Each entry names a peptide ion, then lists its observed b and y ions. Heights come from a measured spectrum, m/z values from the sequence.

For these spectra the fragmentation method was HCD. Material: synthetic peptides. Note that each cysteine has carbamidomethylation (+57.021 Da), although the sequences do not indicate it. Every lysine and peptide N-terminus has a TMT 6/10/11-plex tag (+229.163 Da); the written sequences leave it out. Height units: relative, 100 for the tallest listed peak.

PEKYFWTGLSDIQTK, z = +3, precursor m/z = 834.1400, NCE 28
605.382	1	y3+
655.371	1	b6++
790.948	2	b9++
834.464	100	b10++
891.977	2	b11++

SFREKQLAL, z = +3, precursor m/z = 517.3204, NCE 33
132.102	75	y1+
203.139	100	y2+
310.690	42	b3++
317.202	21	b1+
375.211	33	b4++
543.845	21	y7++
553.840	79	b5++
617.379	46	y8++
617.869	29	b6++
674.411	25	b7++
709.930	38	b8++
801.540	29	y5+

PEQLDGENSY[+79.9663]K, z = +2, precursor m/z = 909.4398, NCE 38
376.276	51	y1+
456.266	31	b2+
584.324	26	b3+
619.305	6	y2+
697.408	12	b4+
706.337	10	y3+
812.435	58	b5+
820.380	11	y4+
869.457	100	b6+
998.499	11	b7+
1006.444	37	y6+
1112.542	7	b8+
1121.471	9	y7+
1199.574	7	b9+
1234.555	8	y8+
1362.614	4	y9+